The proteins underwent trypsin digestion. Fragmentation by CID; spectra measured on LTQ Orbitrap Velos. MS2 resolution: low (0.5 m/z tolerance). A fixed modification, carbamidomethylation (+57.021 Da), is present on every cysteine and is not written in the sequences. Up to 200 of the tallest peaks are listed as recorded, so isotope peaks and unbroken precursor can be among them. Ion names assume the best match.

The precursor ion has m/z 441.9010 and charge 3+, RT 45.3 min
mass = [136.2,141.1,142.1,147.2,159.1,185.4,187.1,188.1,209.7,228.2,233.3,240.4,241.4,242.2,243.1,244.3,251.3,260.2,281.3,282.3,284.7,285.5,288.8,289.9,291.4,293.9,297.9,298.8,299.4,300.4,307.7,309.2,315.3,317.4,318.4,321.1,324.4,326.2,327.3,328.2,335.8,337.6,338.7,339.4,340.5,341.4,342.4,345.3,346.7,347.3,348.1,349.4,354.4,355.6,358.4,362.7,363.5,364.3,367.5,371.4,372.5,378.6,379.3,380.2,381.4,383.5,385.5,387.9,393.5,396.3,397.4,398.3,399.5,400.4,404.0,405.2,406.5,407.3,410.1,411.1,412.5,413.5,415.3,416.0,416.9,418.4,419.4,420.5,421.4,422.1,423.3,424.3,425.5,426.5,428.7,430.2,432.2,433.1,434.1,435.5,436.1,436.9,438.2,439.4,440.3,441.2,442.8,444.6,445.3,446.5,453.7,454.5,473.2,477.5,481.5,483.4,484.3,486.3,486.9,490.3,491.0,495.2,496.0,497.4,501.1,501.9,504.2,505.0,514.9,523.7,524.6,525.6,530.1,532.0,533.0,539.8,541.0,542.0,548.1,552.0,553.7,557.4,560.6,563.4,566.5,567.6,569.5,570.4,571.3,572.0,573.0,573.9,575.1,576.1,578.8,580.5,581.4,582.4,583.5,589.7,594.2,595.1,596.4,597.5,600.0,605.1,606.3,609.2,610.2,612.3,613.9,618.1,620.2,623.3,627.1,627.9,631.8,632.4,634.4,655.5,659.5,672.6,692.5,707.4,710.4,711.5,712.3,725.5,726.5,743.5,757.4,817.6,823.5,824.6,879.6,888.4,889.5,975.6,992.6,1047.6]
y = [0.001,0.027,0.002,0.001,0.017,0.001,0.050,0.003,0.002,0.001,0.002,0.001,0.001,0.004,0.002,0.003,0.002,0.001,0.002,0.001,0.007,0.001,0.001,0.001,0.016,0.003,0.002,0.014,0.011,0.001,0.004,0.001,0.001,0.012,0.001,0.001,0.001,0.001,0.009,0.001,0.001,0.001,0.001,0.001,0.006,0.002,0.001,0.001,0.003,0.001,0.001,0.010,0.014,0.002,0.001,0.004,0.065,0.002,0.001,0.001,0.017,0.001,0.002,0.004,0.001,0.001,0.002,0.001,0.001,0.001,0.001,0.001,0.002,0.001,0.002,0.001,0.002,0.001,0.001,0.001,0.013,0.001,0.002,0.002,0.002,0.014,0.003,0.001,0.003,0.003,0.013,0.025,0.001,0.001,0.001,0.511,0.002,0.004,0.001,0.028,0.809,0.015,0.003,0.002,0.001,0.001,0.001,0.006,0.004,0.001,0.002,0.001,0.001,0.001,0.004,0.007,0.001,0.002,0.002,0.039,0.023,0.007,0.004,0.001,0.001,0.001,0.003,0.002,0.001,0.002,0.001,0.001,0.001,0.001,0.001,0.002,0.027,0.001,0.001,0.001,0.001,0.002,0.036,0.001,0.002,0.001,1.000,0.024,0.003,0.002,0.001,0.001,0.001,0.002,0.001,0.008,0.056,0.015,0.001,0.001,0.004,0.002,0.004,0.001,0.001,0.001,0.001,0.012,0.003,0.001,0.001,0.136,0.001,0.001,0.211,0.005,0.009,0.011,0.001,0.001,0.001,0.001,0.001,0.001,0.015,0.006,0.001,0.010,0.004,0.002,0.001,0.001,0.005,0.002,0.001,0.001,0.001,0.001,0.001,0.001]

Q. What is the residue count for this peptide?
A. 12 residues long.

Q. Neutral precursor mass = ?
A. Neutral mass: 1322.681 Da; formula: (m/z − 1.00728) × 3.

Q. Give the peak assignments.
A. 581.4 y5, 490.3 y8^2, 541.0 y9^2, 569.5 y10^2, 627.1 y11^2, 187.1 b2, 560.6 y10-H2O^2, 618.1 y11-H2O^2, 363.5 b7-H2O^2, 436.1 prec-H2O^3, 582.4 y5 isotope

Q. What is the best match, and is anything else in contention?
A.
* ADGTRLEYTGIK - 99%

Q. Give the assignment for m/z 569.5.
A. m/z 569.5 is labelled y10^2, which refers to the last 10 residues (GTRLEYTGIK), charge 2+.